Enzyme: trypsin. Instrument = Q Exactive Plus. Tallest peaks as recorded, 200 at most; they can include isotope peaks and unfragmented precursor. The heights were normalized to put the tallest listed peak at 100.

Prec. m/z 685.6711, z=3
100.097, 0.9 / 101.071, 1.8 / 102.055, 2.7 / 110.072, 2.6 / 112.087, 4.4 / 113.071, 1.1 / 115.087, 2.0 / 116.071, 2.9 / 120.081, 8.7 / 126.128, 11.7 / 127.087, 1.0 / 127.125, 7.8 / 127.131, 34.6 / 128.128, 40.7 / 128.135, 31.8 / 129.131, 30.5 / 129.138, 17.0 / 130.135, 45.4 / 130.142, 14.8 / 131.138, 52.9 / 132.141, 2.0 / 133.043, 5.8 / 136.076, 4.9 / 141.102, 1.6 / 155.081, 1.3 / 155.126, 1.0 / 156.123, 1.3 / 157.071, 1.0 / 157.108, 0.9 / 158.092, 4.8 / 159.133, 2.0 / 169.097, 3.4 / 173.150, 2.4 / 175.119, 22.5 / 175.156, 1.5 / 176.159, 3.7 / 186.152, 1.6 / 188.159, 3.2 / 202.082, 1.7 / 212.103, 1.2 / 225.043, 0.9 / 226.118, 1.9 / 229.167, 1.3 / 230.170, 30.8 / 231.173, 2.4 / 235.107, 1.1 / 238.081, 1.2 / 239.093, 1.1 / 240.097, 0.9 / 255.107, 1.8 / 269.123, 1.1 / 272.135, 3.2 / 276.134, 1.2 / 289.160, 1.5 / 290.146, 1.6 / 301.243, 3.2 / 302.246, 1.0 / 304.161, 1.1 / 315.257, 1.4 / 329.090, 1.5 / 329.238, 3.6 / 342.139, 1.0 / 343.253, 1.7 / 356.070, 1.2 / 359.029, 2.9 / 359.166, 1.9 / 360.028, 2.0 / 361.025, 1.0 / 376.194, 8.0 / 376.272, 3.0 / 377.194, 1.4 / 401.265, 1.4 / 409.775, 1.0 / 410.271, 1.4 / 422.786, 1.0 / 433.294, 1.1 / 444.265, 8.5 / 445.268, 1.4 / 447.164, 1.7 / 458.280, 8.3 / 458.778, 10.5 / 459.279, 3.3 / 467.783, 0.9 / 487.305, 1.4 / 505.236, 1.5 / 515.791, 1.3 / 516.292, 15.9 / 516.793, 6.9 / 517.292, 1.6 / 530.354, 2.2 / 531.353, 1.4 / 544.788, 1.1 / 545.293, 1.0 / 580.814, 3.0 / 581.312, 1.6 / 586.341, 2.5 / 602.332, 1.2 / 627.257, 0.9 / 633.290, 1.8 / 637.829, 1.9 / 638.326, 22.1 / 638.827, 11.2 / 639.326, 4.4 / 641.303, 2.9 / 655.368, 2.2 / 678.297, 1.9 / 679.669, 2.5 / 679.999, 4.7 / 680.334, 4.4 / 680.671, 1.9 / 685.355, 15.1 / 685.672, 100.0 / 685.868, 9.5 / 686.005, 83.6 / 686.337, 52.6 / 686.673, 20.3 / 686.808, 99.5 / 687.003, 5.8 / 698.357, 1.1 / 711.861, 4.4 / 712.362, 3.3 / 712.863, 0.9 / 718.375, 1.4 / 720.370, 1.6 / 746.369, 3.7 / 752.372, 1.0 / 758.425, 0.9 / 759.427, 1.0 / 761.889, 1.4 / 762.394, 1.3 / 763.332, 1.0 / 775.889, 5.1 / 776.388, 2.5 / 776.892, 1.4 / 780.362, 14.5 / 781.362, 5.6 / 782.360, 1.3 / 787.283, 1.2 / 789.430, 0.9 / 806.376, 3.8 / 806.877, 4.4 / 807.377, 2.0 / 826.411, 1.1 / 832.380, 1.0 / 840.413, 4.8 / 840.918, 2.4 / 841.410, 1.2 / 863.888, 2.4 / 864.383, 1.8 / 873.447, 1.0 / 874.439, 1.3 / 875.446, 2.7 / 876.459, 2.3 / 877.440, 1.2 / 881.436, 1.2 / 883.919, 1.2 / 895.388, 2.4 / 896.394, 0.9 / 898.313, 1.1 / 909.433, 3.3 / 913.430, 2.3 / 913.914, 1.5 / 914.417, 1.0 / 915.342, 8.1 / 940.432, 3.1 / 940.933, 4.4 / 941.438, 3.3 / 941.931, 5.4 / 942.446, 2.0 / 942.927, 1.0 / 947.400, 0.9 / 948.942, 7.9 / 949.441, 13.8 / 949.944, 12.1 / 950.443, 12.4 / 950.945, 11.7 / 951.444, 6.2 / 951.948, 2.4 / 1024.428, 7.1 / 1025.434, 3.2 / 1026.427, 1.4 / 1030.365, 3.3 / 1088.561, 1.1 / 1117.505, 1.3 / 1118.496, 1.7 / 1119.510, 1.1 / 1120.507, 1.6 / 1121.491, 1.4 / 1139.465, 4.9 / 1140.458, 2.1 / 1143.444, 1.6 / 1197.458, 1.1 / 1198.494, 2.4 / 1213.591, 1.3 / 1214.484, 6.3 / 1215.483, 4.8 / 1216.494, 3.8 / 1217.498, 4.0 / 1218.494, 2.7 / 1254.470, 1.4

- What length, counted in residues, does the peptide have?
  The peptide is 13 residues long.

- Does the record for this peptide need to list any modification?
  Yes (a TMT 6/10/11-plex tag on the N-terminus and a TMT 6/10/11-plex tag on K3).

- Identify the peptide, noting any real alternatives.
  {"(tmt)-VDK(tmt)DDEDFQESNR": 0.99}

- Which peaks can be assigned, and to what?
  101.07 = immonium Q, 102.06 = immonium E, 112.09 = immonium R-NH3, 120.08 = immonium F, 126.13 = reporter ion, 127.13 = reporter ion, 127.13 = reporter ion, 128.13 = reporter ion, 128.14 = reporter ion, 129.13 = reporter ion, 129.14 = reporter ion, 130.14 = reporter ion, 130.14 = reporter ion, 131.14 = reporter ion, 132.14 = reporter ion isotope, 157.11 = y1-H2O, 158.09 = y1-NH3, 175.12 = y1, 202.08 = int. SN, 230.17 = cleaved tag, 231.17 = cleaved tag isotope, 272.14 = y2-NH3, 276.13 = int. FQ, 289.16 = y2, 301.24 = a1, 302.25 = a1 isotope, 329.24 = b1, 359.17 = y3-NH3, 376.19 = y3, 377.19 = y3 isotope, 401.27 = b3 2+, 444.27 = b2, 445.27 = b2 isotope, 458.78 = b4 2+, 459.28 = b4 2+ isotope, 505.24 = y4, 516.29 = b5 2+, 516.79 = b5 2+ isotope, 517.29 = b5 2+ 2nd isotope, 580.81 = b6 2+, 581.31 = b6 2+ isotope, 633.29 = y5, 638.33 = b7 2+, 638.83 = b7 2+ isotope, 639.33 = b7 2+ 2nd isotope, 679.67 = prec-H2O 3+, 680.00 = prec-NH3 3+, 680.33 = prec-NH3 3+ isotope, 680.67 = prec-NH3 3+ 2nd isotope, 685.67 = prec 3+, 686.01 = prec 3+ isotope, 686.34 = prec 3+ 2nd isotope, 686.67 = prec 3+ 3rd isotope, 711.86 = b8 2+, 712.36 = b8 2+ isotope, 712.86 = b8 2+ 2nd isotope, 763.33 = y6-NH3, 775.89 = b9 2+, 776.39 = b9 2+ isotope, 776.89 = b9 2+ 2nd isotope, 780.36 = y6, 781.36 = y6 isotope, 782.36 = y6 2nd isotope, 806.38 = y11 2+, 806.88 = y11 2+ isotope, 807.38 = y11 2+ 2nd isotope, 840.41 = b10 2+, 840.92 = b10 2+ isotope, 863.89 = y12 2+, 864.38 = y12 2+ isotope, 883.92 = b11 2+, 895.39 = y7, 896.39 = y7 isotope, 1024.43 = y8, 1025.43 = y8 isotope, 1139.47 = y9, 1140.46 = y9 isotope

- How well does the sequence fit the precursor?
  Against the calculated m/z of 685.6726, the error is -2.1 ppm.